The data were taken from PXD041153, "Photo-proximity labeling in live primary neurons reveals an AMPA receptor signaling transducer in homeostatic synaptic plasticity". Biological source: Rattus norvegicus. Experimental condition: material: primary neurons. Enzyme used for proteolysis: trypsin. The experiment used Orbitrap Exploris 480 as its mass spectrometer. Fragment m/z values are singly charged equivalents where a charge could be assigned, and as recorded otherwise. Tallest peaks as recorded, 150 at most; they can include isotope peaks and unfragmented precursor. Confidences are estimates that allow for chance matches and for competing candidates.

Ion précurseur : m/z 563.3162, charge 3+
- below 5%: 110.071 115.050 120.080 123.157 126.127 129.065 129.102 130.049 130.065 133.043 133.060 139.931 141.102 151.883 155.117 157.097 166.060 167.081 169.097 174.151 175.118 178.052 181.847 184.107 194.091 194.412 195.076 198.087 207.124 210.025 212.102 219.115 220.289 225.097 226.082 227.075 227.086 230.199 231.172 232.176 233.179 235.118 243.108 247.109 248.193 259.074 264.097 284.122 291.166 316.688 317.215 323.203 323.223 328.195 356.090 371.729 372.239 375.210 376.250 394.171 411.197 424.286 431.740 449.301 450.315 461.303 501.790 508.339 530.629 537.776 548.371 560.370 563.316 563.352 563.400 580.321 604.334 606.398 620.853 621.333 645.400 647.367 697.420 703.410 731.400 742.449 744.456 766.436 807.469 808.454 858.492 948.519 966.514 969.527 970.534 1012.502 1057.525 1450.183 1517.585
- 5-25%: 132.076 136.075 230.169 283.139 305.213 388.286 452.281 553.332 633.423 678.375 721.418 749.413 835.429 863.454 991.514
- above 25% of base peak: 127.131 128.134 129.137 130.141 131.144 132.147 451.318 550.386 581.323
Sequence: [TMTpro]-FEPANQM[Oxidation]VK[TMTpro] (firm, 99%)
Mods: a TMTpro tag on the N-terminus, oxidation on M7 and a TMTpro tag on K9
Formula: C63[13C]14H124N14[15N]4O21S
Error: +0.4 ppm
Explained intensity: 81%
Neutral mass: 1686.927 Da
Peptide ends: one end was not made by the enzyme
Order not fixed by the main ion series: none
Fragment matches: 120.08 immonium F; 126.13 reporter; 127.13 reporter; 128.13 reporter; 129.14 reporter; 130.14 reporter; 131.14 reporter; 132.15 reporter; 141.10 int. PA-CO; 169.10 int. PA; 219.12 int. M[Oxidation]V-CO; 243.11 int. NQ; 247.11 int. M[Oxidation]V; 283.14 int. PAN; 305.21 whole tag; 411.20 int. PANQ; 424.29 a1+; 451.32 y1+; 452.28 b1+; 550.39 y2+; 553.33 a2+; 563.32 precursor+++; 581.32 b2+; 633.42 y3-CH4SO+; 678.38 b3+; 697.42 y3+; 721.42 a4+; 731.40 b4-H2O+; 749.41 b4+; 807.47 y4-H2O+; 808.45 y4-NH3+; 863.45 b5+; 991.51 b6+